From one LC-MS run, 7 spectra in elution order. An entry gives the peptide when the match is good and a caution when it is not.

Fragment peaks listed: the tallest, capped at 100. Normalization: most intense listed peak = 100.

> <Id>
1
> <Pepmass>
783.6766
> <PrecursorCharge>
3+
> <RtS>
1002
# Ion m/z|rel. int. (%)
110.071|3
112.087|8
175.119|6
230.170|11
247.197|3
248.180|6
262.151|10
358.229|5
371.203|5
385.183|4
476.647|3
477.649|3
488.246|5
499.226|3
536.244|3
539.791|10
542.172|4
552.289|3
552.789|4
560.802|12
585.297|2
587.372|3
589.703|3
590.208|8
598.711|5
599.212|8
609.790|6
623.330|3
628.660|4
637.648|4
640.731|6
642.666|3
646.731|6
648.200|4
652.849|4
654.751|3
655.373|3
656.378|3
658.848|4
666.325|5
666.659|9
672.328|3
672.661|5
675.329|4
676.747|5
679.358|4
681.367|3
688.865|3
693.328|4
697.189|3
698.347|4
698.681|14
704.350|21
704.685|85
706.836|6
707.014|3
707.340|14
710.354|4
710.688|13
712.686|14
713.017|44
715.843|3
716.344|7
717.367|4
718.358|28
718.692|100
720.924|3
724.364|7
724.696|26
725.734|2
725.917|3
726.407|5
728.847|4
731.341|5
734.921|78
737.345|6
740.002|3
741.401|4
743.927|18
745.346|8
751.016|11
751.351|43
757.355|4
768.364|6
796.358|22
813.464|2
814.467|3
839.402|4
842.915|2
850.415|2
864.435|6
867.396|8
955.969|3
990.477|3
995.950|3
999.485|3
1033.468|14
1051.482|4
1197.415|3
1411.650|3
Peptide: [Acetyl]-ADRGGPAEAPS[Phospho]PRGS[Phospho]PRPESR, probability 0.90
Calculated mass: 2348.0060 Da | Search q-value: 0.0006
Fragment matches:
112.087,imm(R-NH3)
175.119,y1
262.151,y2
371.203,y6²⁺
385.183,b3
488.246,y4
499.226,b5
560.802,y10-H3PO4²⁺
609.790,y10²⁺
672.328,b14-H3PO4²⁺
741.401,y6
751.016,p-H3PO4³⁺
768.364,a8
796.358,b8
839.402,a9
867.396,b9
1033.468,b11-H3PO4

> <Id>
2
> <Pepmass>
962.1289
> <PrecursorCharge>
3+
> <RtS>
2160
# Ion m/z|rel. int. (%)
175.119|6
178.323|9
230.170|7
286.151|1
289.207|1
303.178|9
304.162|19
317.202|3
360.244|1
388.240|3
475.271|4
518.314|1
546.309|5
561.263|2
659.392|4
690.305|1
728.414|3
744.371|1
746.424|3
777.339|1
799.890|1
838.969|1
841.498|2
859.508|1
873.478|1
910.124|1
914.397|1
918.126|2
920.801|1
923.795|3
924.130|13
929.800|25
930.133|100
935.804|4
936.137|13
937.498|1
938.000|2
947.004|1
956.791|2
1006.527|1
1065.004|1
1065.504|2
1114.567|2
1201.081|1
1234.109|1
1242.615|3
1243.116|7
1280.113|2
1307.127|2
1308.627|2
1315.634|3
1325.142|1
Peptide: [TMT6plex]-SASALSIS[Phospho]GGEEK[TMT6plex]SEHSEAADQR, probability 0.50; else [TMT6plex]-SASALSISGGEEK[TMT6plex]S[Phospho]EHSEAADQR, probability 0.35; else [TMT6plex]-SASALSISGGEEK[TMT6plex]SEHS[Phospho]EAADQR, probability 0.10
Too few site-determining ions to place the modification firmly.
Fragment matches (first sequence):
175.119,y1
230.170,whole tag
286.151,y2-NH3
289.207,a1
303.178,y2
317.202,b1
360.244,a2
388.240,b2
475.271,b3
518.314,a4
546.309,b4
659.392,b5
728.414,b6-H2O
746.424,b6
799.890,y12-NH3²⁺
841.498,b7-H2O
859.508,b7
937.498,b15-H3PO4²⁺
938.000,b15-H3PO4²⁺ 13C
1242.615,b21-H3PO4²⁺
1243.116,b21-H3PO4²⁺ 13C

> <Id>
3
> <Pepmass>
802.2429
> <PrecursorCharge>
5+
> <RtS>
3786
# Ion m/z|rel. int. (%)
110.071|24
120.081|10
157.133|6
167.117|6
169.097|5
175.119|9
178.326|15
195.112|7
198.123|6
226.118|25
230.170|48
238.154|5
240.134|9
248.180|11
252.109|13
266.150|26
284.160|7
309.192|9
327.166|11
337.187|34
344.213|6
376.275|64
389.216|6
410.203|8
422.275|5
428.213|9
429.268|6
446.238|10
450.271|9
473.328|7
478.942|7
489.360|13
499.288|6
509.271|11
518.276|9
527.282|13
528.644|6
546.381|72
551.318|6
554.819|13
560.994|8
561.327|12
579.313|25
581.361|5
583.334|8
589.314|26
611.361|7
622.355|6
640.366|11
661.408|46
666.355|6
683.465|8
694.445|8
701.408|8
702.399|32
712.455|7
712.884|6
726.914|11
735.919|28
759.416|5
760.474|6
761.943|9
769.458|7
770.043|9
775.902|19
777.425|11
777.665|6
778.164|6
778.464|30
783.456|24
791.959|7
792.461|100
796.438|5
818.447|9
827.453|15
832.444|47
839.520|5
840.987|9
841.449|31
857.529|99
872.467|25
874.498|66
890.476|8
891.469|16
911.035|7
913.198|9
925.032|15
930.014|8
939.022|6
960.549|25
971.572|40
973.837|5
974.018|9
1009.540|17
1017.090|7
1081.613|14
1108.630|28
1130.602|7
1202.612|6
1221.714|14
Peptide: [TMT6plex]-NSSAITSPK[TMT6plex]GS[Phospho]LPPAALEPQTTVIHNPVDGIK[TMT6plex], probability 0.45; else [TMT6plex]-NSSAITS[Phospho]PK[TMT6plex]GSLPPAALEPQTTVIHNPVDGIK[TMT6plex], probability 0.40; else [TMT6plex]-NSSAIT[Phospho]SPK[TMT6plex]GSLPPAALEPQTTVIHNPVDGIK[TMT6plex], probability 0.10
Too few site-determining ions to place the modification firmly.
Fragment matches (first sequence):
110.071,imm(H)
167.117,internal PP-CO
169.097,internal PA
195.112,internal PP
198.123,internal PQ-CO
226.118,internal PQ
230.170,whole tag
240.134,internal PAA
252.109,internal HN
266.150,internal PPA
327.166,internal PQT
337.187,internal PPAA
344.213,b1
376.275,y1
428.213,internal PQTT
429.268,y6²⁺
450.271,internal PPAAL
489.360,y2
518.276,b3
527.282,internal PQTTV
546.381,y3
554.819,y8²⁺
579.313,internal PPAALE
583.334,y14³⁺
589.314,b4
611.361,y9²⁺
640.366,internal PQTTVI
661.408,y4
701.408,b10²⁺
702.399,b5
735.919,b11-H3PO4²⁺
760.474,y5
761.943,y12²⁺
775.902,b11-H2O²⁺
792.461,b12-H3PO4²⁺
832.444,b12-H2O²⁺
839.520,y6-H2O
840.987,b13-H3PO4²⁺
841.449,b12²⁺
857.529,y6
872.467,b7-H2O
874.498,y14²⁺
890.476,b7
925.032,b15-H3PO4²⁺
930.014,y15-H2O²⁺
939.022,y15²⁺
960.549,b16-H3PO4²⁺
971.572,y7
974.018,b15²⁺
1009.540,b16²⁺
1017.090,b17-H3PO4²⁺
1081.613,b18-H3PO4²⁺
1108.630,y8
1130.602,b18²⁺
1221.714,y9

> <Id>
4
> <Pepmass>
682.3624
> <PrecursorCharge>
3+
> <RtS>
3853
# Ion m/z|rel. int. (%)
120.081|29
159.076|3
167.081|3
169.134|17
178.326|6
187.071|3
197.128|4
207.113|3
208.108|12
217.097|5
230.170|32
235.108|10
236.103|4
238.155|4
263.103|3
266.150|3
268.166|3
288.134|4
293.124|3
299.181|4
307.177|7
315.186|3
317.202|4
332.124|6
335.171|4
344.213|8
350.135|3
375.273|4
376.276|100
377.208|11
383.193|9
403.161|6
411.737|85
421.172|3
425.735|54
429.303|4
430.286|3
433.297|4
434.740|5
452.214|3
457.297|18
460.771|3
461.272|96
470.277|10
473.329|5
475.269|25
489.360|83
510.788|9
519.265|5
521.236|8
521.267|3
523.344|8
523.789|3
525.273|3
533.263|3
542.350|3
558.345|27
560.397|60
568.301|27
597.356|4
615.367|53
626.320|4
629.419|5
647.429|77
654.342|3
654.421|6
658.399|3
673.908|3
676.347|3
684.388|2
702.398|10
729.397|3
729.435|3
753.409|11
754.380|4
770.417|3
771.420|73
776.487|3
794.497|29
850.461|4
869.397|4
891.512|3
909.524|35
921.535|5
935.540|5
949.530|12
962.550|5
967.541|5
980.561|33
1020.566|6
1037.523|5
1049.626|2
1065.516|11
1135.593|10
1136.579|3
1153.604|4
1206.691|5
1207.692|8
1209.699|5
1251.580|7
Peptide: [TMT6plex]-NITGSS[Phospho]PVADFSAIK[TMT6plex], probability 0.99
Calculated mass: 2044.0648 Da | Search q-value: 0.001
Fragment matches:
120.081,imm(F)
159.076,internal TG
169.134,internal PV-CO
187.071,internal AD
197.128,internal PV
207.113,internal FS-CO
217.097,internal FS-H2O
230.170,whole tag
235.108,internal FS
263.103,internal DF
268.166,internal PVA
332.124,internal DFS-H2O
344.213,b1
350.135,internal DFS
376.276,y1
383.193,internal PVAD
421.172,internal ADFS
429.303,a2
457.297,b2
489.360,y2
558.345,b3
560.397,y3
597.356,b4-H2O
615.367,b4
629.419,y4-H2O
647.429,y4
684.388,b5-H2O
702.398,b5
771.420,b6-H3PO4
776.487,y5-H2O
794.497,y5
869.397,b6
891.512,y6-H2O
909.524,y6
962.550,y7-H2O
967.541,b8-H3PO4
980.561,y7
1037.523,a8
1065.516,b8
1153.604,b10-H3PO4
1251.580,b10

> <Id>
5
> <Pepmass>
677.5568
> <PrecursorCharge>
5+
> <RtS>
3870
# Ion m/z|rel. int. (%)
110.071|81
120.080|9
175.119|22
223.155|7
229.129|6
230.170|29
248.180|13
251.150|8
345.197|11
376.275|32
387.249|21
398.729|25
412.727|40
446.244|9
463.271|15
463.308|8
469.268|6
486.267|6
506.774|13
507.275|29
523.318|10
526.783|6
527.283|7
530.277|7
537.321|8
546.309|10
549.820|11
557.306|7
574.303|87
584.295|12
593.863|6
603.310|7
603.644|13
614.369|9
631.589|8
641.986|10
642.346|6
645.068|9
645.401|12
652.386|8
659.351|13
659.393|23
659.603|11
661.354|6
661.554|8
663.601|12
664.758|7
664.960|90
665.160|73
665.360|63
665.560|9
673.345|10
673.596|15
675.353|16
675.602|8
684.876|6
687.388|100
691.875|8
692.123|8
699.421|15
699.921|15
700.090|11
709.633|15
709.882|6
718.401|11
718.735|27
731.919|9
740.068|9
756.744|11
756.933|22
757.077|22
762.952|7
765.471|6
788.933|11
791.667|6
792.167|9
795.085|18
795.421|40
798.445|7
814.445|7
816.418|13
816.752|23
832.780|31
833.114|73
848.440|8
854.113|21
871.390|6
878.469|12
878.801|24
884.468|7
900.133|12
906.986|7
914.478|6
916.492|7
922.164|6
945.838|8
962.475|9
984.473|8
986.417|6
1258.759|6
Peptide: [TMT6plex]-DTQLHLDDALRGQDDLK[TMT6plex]EQLAM[Oxidation]VER, probability 0.90
Calculated mass: 3382.7557 Da | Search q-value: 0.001
Fragment matches:
110.071,imm(H)
175.119,y1
230.170,whole tag
345.197,b1
412.727,b5²⁺
446.244,b2
469.268,b6²⁺
486.267,y4-CH4SO
526.783,b7²⁺
527.283,b7²⁺ 13C
546.309,a3
557.306,y5-CH4SO
574.303,b3
584.295,b8²⁺
603.310,b14³⁺
603.644,b14³⁺ 13C
659.393,a4
664.758,p-CH4SO⁵⁺
687.388,b4
756.933,y11-CH4SO²⁺
788.933,y11²⁺
798.445,y7-CH4SO
816.418,y19³⁺
816.752,y19³⁺ 13C
854.113,y20³⁺

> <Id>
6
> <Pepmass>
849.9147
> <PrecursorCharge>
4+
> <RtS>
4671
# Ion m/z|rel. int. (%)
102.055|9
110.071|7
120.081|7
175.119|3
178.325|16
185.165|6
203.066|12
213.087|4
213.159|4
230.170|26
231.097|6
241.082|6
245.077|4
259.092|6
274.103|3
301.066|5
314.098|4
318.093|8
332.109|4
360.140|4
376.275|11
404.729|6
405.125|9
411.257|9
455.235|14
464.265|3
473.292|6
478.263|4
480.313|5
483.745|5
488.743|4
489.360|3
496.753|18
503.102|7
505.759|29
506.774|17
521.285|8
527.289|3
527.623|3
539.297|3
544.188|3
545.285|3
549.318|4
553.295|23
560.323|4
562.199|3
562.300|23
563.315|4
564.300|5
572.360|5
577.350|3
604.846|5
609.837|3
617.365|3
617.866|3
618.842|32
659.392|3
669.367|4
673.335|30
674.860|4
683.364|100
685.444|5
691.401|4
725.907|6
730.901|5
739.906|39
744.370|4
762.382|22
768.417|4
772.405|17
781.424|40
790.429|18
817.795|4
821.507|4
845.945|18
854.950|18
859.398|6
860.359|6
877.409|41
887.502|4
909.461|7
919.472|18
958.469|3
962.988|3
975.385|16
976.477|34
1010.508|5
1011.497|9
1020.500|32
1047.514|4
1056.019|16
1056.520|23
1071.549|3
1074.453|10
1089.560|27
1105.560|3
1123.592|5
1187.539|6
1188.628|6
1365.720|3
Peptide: [TMT6plex]-GSSPDVHTLLEITEESDAVLVDK[TMT6plex]SDS[Phospho]D, probability 0.95
Calculated mass: 3395.6275 Da
Fragment matches:
102.055,imm(E)
110.071,imm(H)
185.165,internal VL-CO
203.066,y2-H3PO4
213.087,internal PD
213.159,internal VL
230.170,whole tag
231.097,internal TE
241.082,internal EE-H2O
259.092,internal EE
274.103,internal SDA
314.098,internal ESD-H2O
318.093,y3-H3PO4
332.109,internal ESD
360.140,internal TEE
405.125,y4-H3PO4
455.235,b7²⁺
473.292,internal DK[TMT6plex]
488.743,y7-H3PO4²⁺
496.753,b8-H2O²⁺
503.102,y4
505.759,b8²⁺
545.285,y8-H3PO4²⁺
553.295,b9-H2O²⁺
560.323,internal DK[TMT6plex]S
562.300,b9²⁺
572.360,internal VDK[TMT6plex]
609.837,b10-H2O²⁺
618.842,b10²⁺
659.392,internal VDK[TMT6plex]S
673.335,b5
683.364,b11²⁺
685.444,internal LVDK[TMT6plex]
730.901,b12-H2O²⁺
739.906,b12²⁺
762.382,y5-H3PO4
772.405,b6
781.424,b13-H2O²⁺
790.429,b13²⁺
845.945,b14-H2O²⁺
854.950,b14²⁺
860.359,y5
877.409,y6-H3PO4
909.461,b7
919.472,b15²⁺
962.988,b16²⁺
975.385,y6
976.477,y7-H3PO4
1010.508,b8
1011.497,b17-H2O²⁺
1020.500,b17²⁺
1056.019,b18²⁺
1056.520,b18²⁺ 13C
1074.453,y7
1089.560,y8-H3PO4
1105.560,b19²⁺
1123.592,b9
1187.539,y8
1188.628,y9-H3PO4
1365.720,b11

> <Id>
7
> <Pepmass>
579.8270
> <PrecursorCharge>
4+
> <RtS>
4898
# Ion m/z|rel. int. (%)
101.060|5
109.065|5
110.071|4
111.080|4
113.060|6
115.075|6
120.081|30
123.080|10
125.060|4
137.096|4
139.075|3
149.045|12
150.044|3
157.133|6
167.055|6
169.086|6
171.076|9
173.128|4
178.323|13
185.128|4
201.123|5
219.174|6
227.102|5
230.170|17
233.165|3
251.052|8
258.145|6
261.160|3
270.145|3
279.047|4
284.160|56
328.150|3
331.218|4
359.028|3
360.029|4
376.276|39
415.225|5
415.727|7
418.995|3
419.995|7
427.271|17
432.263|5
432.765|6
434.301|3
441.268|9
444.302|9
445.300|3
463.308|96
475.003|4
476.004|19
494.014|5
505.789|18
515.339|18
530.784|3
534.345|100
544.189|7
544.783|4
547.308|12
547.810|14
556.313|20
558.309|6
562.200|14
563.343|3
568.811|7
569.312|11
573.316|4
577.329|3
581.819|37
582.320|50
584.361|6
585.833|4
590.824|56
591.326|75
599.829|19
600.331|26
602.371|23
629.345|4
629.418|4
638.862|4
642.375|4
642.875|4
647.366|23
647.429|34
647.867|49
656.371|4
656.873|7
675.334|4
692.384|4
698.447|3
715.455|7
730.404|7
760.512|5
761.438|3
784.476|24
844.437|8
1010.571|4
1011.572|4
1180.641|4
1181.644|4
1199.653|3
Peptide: [TMT6plex]-TLASLS[Phospho]PETSLFIIASK[TMT6plex], probability 0.99
Calculated mass: 2315.2795 Da | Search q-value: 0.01
Fragment matches:
120.081,imm(F)
230.170,whole tag
328.150,internal PET
331.218,b1
376.276,y1
444.302,b2
445.300,y2-H2O
463.308,y2
515.339,b3
534.345,y3
584.361,b4-H2O
602.371,b4
629.418,y4-H2O
647.429,y4
675.334,internal PETSLF
715.455,b5
760.512,y5
784.476,b6-H3PO4
1010.571,b8-H3PO4
1011.572,b8-H3PO4 13C

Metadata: Organism(s): Mus musculus. Recorded for this sample: strain: C57BL/6J; material: quadriceps muscle; extract: TiO2 phosphopeptide enrichment (acetyl-lysine flow-through); sex: male; mixed groups: young, aged, aged + Corylin, pooled reference. Proteolysis was carried out with trypsin. Analysis was carried out on Orbitrap Fusion Lumos.